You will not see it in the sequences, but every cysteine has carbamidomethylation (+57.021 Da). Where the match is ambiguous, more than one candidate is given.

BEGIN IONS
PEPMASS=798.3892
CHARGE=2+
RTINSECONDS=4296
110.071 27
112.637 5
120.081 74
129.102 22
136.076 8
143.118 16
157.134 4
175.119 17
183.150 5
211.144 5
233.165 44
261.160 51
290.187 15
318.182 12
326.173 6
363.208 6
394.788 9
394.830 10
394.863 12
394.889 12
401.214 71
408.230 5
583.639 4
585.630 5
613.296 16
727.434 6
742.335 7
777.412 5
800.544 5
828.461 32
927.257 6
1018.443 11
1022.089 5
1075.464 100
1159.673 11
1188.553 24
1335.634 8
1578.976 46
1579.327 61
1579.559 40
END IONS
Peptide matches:
  LFFIGFEEPDPER | very high, 99%
Molecular formula: C76H106N16O22
Theoretical neutral mass: 1594.7668 Da
Precursor mass error: -1.8 ppm
Share of listed intensity explained: 53%
Backbone bonds with an ion: 8 of 12
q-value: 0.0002
Precursor neutral mass: 1594.764 Da
Fragment ions: 120.081 [imm(F)] | 175.119 [y1] | 233.165 [a2] | 261.160 [b2] | 318.182 [int(FIG)] | 401.214 [y3] | 408.230 [b3] | 613.296 [y5] | 742.335 [y6] | 1018.443 [y8] | 1075.464 [y9] | 1188.553 [y10] | 1335.634 [y11]

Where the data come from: This one is from Schistosoma mansoni. Recorded for this sample: material: esophageal fragment; time: adult, 45 days after mouse infection. Proteins were cut into peptides with trypsin.